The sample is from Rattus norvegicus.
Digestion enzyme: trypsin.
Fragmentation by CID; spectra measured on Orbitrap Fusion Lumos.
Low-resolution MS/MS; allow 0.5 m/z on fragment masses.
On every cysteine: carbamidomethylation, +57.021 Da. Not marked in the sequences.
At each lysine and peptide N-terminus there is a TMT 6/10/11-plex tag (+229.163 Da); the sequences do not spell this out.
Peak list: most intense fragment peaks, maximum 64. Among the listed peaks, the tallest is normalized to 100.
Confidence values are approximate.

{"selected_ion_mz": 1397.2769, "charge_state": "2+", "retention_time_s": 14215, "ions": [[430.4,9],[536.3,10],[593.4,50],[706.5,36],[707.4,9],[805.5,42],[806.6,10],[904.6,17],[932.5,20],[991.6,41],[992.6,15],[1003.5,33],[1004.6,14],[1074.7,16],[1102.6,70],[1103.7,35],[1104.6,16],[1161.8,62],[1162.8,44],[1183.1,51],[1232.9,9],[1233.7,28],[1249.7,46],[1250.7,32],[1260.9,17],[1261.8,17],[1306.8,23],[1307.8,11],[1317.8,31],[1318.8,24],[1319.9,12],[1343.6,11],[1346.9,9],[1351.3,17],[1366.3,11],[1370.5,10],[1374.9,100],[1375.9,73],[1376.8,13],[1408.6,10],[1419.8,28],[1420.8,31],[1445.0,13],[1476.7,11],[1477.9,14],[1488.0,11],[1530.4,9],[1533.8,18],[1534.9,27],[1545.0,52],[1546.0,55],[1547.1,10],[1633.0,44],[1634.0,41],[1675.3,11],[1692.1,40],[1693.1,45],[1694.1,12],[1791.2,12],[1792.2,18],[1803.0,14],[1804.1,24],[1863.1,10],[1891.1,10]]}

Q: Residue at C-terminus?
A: K (lysine).

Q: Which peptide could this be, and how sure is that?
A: VTPGSTCAVFGLGGVGLSVVIGCK
Confidence: almost certain, 99%

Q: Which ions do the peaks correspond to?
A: 430.4 = b2; 536.3 = y2; 593.4 = y3; 706.5 = y4; 707.4 = y4 M+1; 805.5 = y5; 806.6 = y5 M+1; 904.6 = y6; 932.5 = b7; 991.6 = y7; 992.6 = y7 M+1; 1003.5 = b8; 1004.6 = b8 M+1; 1074.7 = a9; 1102.6 = b9; 1103.7 = b9 M+1; 1161.8 = y9; 1162.8 = y9 M+1; 1183.1 = y22^2; 1249.7 = b10; 1250.7 = b10 M+1; 1260.9 = y10; 1261.8 = y10 M+1; 1306.8 = b11; 1307.8 = b11 M+1; 1317.8 = y11; 1318.8 = y11 M+1; 1374.9 = y12; 1375.9 = y12 M+1; 1419.8 = b12; 1420.8 = b12 M+1; 1476.7 = b13; 1488.0 = y13; 1533.8 = b14; 1545.0 = y14; 1546.0 = y14 M+1; 1633.0 = b15; 1634.0 = b15 M+1; 1692.1 = y15; 1693.1 = y15 M+1; 1791.2 = y16; 1803.0 = b17

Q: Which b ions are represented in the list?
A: b2, b7, b8, b9, b10, b11, b12, b13, b14, b15 and b17.